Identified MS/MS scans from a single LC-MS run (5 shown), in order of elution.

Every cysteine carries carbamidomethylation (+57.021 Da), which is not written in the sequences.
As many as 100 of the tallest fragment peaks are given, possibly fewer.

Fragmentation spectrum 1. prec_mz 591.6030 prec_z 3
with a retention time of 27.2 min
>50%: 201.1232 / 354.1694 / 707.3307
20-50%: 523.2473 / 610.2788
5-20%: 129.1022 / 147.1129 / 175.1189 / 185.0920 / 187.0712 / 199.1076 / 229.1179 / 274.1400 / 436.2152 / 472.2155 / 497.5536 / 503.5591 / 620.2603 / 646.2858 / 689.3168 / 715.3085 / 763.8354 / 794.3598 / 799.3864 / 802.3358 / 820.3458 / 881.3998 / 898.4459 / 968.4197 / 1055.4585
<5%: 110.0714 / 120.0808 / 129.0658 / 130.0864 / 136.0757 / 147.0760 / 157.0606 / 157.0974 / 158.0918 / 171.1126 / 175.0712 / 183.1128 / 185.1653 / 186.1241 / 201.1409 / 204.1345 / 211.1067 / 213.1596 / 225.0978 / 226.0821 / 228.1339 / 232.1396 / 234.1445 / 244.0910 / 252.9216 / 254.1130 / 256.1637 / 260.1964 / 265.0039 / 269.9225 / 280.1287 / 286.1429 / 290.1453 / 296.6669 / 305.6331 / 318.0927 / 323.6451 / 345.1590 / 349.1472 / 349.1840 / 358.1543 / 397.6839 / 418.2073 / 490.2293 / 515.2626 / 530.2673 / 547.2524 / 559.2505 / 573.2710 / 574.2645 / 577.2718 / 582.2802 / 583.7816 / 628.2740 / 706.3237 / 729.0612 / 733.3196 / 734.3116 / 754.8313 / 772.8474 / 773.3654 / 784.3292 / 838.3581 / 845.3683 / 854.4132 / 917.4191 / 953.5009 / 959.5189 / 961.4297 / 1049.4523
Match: N[Deamidated]LPTGSFSSSSPSSSSSR (high, 99%)
PTMs: deamidation on N1; Elemental formula: C71H113N21O32; Stretches of unproven order: N1-L2, P3-F7
Assigned peaks: 707.3307 y7; 354.1694 y7²⁺; 201.1232 a2; 610.2788 y6; 523.2473 y5; 794.3598 y8; 436.2152 y4; 229.1179 b2; 689.3168 y7-H2O; 1055.4585 y11; 763.8354 y16-H2O²⁺; 185.0920 int. SP; 175.1189 y1; 199.1076 int. PT; 715.3085 y15-H2O²⁺; 881.3998 y9; 968.4197 y10; 772.8474 y16²⁺; 157.0606 int. SS-H2O; 157.0974 int. SP-CO; 490.2293 int. PTGSF; 171.1126 int. PT-CO; 175.0712 int. SS; 397.6839 y8²⁺; 961.4297 b10-H2O; 120.0808 immonium F; 349.1840 y3; 147.0760 int. SS-CO; 211.1067 b2-H2O; 418.2073 y4-H2O; 158.0918 y1-NH3

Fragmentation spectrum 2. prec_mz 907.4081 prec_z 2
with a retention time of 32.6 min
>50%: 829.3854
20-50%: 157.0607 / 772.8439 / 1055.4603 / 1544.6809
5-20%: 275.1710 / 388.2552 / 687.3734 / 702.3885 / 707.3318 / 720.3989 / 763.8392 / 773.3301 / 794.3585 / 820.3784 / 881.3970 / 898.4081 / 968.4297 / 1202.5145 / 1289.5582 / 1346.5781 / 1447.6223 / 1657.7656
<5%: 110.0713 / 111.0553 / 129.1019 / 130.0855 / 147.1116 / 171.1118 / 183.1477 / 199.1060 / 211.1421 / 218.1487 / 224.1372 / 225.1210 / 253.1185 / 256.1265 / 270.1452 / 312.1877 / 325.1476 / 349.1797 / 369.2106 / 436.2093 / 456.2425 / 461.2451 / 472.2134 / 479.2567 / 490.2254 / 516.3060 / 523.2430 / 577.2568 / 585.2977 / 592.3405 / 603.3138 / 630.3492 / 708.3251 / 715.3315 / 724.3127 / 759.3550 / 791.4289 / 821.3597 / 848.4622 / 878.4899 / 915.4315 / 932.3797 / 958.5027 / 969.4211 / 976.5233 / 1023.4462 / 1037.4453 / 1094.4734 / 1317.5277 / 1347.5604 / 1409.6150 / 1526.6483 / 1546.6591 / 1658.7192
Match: [Acetyl]-NLPTGSFSSSSPSSSSSR (fairly high, 90%)
PTMs: acetylation on the N-terminus; Elemental formula: C73H116N22O32; Stretches of unproven order: P12-S13, S16-R18
Assigned peaks: 829.3854 y17²⁺; 1544.6809 y16; 157.0607 b1; 772.8439 y16²⁺; 1055.4603 y11; 707.3318 y7; 968.4297 y10; 1447.6223 y15; 1202.5145 y12; 1657.7656 y17; 1346.5781 y14; 881.3970 y9; 820.3784 y17-H2O²⁺; 794.3585 y8; 1289.5582 y13; 763.8392 y16-H2O²⁺; 898.4081 prec-H2O²⁺; 270.1452 b2; 253.1185 b2-NH3; 577.2568 int. PTGSFS; 211.1421 int. LP; 199.1060 int. PT; 436.2093 y4; 349.1797 y3; 724.3127 y15²⁺; 490.2254 int. PTGSF; 183.1477 int. LP-CO; 523.2430 y5; 369.2106 int. LPTG; 256.1265 int. PTG; 1526.6483 y16-H2O; 1037.4453 y11-H2O; 759.3550 b7; 915.4315 b9-H2O; 171.1118 int. PT-CO

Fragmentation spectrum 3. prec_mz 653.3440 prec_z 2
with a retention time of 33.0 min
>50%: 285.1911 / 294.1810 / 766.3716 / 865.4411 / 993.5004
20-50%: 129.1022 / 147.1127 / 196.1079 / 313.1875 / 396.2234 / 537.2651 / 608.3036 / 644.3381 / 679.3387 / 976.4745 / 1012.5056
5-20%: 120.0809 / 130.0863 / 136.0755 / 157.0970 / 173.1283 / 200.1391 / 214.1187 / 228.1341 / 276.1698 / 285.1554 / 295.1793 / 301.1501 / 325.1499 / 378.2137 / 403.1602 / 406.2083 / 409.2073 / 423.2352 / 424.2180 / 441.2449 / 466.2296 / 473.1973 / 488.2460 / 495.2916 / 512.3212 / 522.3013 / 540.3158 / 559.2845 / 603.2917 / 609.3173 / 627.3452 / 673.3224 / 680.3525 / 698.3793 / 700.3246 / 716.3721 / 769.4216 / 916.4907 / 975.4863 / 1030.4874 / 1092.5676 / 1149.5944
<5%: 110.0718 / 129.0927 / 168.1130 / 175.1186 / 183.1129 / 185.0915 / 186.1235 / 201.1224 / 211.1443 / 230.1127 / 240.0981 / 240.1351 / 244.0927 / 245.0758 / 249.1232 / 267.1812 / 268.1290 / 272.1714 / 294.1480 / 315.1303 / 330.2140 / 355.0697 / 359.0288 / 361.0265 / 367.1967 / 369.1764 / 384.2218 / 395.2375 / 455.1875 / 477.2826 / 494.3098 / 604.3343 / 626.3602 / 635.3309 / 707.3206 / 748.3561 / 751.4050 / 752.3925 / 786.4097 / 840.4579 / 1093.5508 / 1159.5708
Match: RGVQVSAAAGDFK (fairly high, 90%)
PTMs: none; Elemental formula: C56H92N18O18; Stretches of unproven order: none
Assigned peaks: 766.3716 y8; 294.1810 y2; 865.4411 y9; 993.5004 y10; 129.1022 y1-H2O; 976.4745 y10-NH3; 1012.5056 b11; 644.3381 prec-H2O²⁺; 679.3387 y7; 537.2651 y5; 608.3036 y6; 147.1127 y1; 424.2180 y9-H2O²⁺; 120.0809 immonium F; 466.2296 y4; 214.1187 int. AAA; 975.4863 y10-H2O; 285.1554 int. GVQ; 130.0863 y1-NH3; 276.1698 y2-H2O; 488.2460 y10-H2O²⁺; 1092.5676 y11; 228.1341 int. VQ; 157.0970 int. GV; 1149.5944 y12; 200.1391 int. VQ-CO; 409.2073 y3; 769.4216 b8; 301.1501 int. SAAA; 748.3561 y8-H2O; 315.1303 int. AAGD; 1159.5708 b12; 230.1127 int. SAA; 244.0927 int. AGD; 840.4579 b9; 384.2218 int. GVQV

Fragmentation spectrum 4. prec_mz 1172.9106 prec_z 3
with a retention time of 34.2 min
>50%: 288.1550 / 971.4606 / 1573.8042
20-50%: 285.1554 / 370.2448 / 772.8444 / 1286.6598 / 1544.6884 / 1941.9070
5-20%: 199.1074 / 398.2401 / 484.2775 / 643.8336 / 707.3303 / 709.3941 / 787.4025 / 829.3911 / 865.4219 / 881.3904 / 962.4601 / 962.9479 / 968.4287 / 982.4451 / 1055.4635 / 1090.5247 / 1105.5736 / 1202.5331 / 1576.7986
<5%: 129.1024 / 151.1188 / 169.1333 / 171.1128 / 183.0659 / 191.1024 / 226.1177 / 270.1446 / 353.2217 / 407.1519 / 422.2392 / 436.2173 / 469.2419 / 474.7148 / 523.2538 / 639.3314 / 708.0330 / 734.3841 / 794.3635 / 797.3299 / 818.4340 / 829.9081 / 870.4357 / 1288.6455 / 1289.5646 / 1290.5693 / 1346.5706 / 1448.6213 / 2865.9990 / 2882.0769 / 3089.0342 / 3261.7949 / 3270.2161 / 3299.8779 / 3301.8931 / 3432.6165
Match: [Acetyl]-STEGEIFLNAETIKLGNLPTGSFSSSSPSSSSSR (fairly high, 90%)
PTMs: acetylation on the N-terminus; Elemental formula: C149H238N40O58; Stretches of unproven order: S1-K14, L15-N17, P19-T20, P28-S29, S31-R34
Assigned peaks: 971.4606 y20²⁺; 1544.6884 y16; 285.1554 int. LGN; 772.8444 y16²⁺; 1941.9070 y20; 707.3303 y7; 398.2401 int. LGNL; 1055.4635 y11; 968.4287 y10; 199.1074 int. PT; 1105.5736 b21-H2O²⁺; 1202.5331 y12; 829.3911 y17²⁺; 881.3904 y9; 962.9479 y20-NH3²⁺; 962.4601 y20-H2O²⁺; 171.1128 int. LG; 794.3635 y8; 1290.5693 y13 M+1; 1346.5706 y14; 1289.5646 y13; 523.2538 y5; 436.2173 y4

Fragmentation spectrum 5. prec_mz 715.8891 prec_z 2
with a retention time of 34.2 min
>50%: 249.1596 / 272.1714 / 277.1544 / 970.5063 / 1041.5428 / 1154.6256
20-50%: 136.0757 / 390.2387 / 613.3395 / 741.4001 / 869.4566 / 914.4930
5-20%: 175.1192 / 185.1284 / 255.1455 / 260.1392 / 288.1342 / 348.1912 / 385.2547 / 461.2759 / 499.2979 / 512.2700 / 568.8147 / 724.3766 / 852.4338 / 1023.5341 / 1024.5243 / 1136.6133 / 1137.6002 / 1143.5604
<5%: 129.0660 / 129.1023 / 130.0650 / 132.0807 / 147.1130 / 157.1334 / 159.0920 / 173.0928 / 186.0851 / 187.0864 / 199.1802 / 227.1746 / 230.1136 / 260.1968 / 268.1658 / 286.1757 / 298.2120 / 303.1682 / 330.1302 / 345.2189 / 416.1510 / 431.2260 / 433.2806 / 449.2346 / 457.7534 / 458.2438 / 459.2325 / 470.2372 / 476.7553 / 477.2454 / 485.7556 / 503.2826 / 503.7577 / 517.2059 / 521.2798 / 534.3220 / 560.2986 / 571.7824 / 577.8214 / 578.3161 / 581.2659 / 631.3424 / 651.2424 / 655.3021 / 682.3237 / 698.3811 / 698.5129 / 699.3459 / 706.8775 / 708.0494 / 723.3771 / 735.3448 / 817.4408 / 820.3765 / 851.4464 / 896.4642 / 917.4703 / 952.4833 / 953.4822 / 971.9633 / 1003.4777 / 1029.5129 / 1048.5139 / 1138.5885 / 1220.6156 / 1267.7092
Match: YILATQQNNLPR (high, 99%)
PTMs: none; Elemental formula: C63H103N19O19; Stretches of unproven order: none
Assigned peaks: 249.1596 a2; 970.5063 y8; 1041.5428 y9; 1154.6256 y10; 277.1544 b2; 272.1714 y2; 136.0757 immonium Y; 869.4566 y7; 741.4001 y6; 613.3395 y5; 390.2387 b3; 568.8147 y10-H2O²⁺; 385.2547 y3; 1024.5243 y9-NH3; 852.4338 y7-NH3; 1137.6002 y10-NH3; 175.1192 y1; 255.1455 y2-NH3; 499.2979 y4; 1136.6133 y10-H2O; 1023.5341 y9-H2O; 512.2700 y9-H2O²⁺; 724.3766 y6-NH3; 461.2759 b4; 185.1284 int. LA; 485.7556 y8²⁺; 230.1136 int. TQ; 577.8214 y10²⁺; 953.4822 y8-NH3; 227.1746 int. IL; 157.1334 int. LA-CO; 476.7553 y8-H2O²⁺; 298.2120 int. ILA; 268.1658 int. LAT-H2O; 477.2454 y8-NH3²⁺; 433.2806 a4; 286.1757 int. LAT; 470.2372 int. QNNL; 521.2798 y9²⁺; 1267.7092 y11; 199.1802 int. IL-CO; 173.0928 int. AT

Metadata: Derived from Homo sapiens. The fragments were produced by HCD.